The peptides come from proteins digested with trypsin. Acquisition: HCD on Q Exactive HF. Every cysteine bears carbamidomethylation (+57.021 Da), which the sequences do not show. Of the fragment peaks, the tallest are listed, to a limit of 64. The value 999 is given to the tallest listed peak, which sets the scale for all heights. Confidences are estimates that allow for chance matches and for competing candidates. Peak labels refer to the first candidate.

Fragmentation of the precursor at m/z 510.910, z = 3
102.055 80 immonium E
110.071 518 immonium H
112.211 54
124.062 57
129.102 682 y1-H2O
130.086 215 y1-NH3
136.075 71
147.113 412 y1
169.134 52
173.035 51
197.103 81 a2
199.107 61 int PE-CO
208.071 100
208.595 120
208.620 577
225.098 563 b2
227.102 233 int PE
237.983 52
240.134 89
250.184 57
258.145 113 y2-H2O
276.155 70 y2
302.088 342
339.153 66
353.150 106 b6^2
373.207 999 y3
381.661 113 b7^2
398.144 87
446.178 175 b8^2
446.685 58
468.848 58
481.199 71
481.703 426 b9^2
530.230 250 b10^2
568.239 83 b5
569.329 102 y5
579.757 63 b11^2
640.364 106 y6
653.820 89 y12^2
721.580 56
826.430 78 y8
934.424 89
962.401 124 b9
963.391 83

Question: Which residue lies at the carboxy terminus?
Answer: Lysine, i.e. K.

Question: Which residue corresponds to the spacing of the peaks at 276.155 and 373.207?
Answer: The residue matching the gap of 97.052 is proline (P), residue mass 97.053.

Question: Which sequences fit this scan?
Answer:
1) SHDIDHGEAPVPEK, 99%